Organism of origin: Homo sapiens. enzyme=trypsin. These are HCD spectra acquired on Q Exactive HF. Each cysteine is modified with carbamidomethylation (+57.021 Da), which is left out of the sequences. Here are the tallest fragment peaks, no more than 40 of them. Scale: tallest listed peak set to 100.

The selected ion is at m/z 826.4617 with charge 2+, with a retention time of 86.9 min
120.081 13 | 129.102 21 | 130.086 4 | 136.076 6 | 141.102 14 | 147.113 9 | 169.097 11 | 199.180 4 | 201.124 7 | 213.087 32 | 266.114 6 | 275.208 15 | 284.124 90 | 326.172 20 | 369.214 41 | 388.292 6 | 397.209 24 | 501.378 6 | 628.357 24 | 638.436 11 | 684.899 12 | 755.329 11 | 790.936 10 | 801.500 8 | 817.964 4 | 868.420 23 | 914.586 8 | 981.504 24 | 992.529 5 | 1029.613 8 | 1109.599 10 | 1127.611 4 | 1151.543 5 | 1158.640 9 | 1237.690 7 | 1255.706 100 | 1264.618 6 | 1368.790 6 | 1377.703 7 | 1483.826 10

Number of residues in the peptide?
It has 14 residues.

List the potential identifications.
APDLPEDLYHLIKK - 0.99

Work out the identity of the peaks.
{"1255.706": "y10", "284.124": "b3", "369.214": "a4", "213.087": "int PD", "397.209": "b4", "628.357": "y10^2", "129.102": "y1-18", "326.172": "int PDL", "275.208": "y2", "141.102": "a2", "684.899": "y11^2", "169.097": "b2", "638.436": "y5", "790.936": "y13^2", "1483.826": "y12", "147.113": "y1", "914.586": "y7", "801.500": "y6", "1029.613": "y8", "1377.703": "b12", "1237.690": "y10-18", "388.292": "y3", "1264.618": "b11", "266.114": "b3-18", "136.076": "immonium Y", "501.378": "y4", "1368.790": "y11", "1151.543": "b10", "130.086": "y1-17"}

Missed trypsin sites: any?
1 left uncut: after K13.

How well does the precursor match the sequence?
By calculation the m/z is 826.4563, which means an error of +6.5 ppm.

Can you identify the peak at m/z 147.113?
m/z: 147.113 | Ion: y1 | Description: the last residue (K), charge 1+